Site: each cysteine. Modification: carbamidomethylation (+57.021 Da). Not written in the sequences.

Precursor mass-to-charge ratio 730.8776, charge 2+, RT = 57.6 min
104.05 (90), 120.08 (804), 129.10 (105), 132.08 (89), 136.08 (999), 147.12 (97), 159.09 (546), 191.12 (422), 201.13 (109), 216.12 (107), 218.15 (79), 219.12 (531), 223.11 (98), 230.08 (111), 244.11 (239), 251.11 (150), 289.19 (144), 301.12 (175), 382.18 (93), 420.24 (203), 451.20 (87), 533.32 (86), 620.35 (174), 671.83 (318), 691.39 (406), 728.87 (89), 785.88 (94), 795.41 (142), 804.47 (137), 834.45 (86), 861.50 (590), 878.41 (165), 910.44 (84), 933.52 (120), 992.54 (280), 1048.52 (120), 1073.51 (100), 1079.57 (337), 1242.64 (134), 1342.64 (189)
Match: FAYSMGIASIMAAK (firm, 99%)
PTMs: none; Molecular formula: C66H105N15O18S2; Calculated mass: 1459.7203 Da; Bond coverage: 12 of 13; From protein: Glucosamine-6-phosphate deaminase (nagB, A0A2R7ZXV2); Taxon: Carnobacterium divergens; Neutral mass: 1459.741 Da; Order not fixed by the main ion series: F1-A2
Peak assignments: M immonium = 104.05 | F immonium = 120.08 | y1-H2O+ = 129.10 | Y immonium = 136.08 | y1+ = 147.12 | a2+ = 191.12 | y2-NH3+ = 201.13 | y2+ = 218.15 | b2+ = 219.12 | int YS-CO = 223.11 | int YS = 251.11 | y3+ = 289.19 | b3+ = 382.18 | y4+ = 420.24 | b4-H2O+ = 451.20 | y5+ = 533.32 | y6+ = 620.35 | y7+ = 691.39 | y8+ = 804.47 | y9+ = 861.50 | y10+ = 992.54 | y11+ = 1079.57 | y12+ = 1242.64

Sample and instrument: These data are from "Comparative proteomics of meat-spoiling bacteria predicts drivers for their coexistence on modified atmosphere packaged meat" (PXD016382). Sample details: material: bacterial cells; medium: meat simulation medium; time: exponential growth phase. The protease here was trypsin. The instrument in this experiment was Q Exactive HF-X; ions were fragmented by HCD.